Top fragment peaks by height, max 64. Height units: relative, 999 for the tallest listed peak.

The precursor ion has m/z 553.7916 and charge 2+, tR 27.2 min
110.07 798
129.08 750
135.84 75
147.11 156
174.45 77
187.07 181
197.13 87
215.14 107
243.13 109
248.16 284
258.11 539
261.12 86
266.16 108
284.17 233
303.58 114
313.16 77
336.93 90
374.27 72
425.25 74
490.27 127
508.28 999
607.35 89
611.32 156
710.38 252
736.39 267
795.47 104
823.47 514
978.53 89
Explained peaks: y1 +K = 147.11, y2 +T = 248.16, y4 +PY = 508.28, y5 +V = 607.35, y6 +E = 736.39, y7++ +I = 425.25, y8 +E = 978.53, b3 +AGE = 258.11, y4-H2O = 490.27
Putative IDs: {"AGEIEVPYTK": "near certain, 99%"}
Modifications: none
Molecular formula: C50H79N11O17
Mass error: +2.8 ppm
Share of listed intensity explained: 40%
Cleavages seen: 7 of 9
Measured neutral mass: 1105.569 Da
Residues whose order the peaks leave open: A1-G2, P7-Y8

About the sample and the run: Sample source (organism): Pyrococcus furiosus. His-tag pulldown on MagneHis beads from lysed cells, acetone precipitation, SDS-PAGE with 23 gel slices, in-gel trypsin digestion, C18 nanoLC, Q Exactive HF DDA Top30; Mascot-merged results per lane. Recorded for this sample: strain: HisOnly; material: His-tag affinity eluate from cell lysate; genotype: plasmid expressing 6xHis-tag only; treatment: pulldown bait: His-tag only (control); time: 12 hours growth; medium: half-strength SME with yeast extract, peptone, pyruvate; setting: 95 °C, anaerobic. For digestion, trypsin was used. Instrument | Q Exactive HF.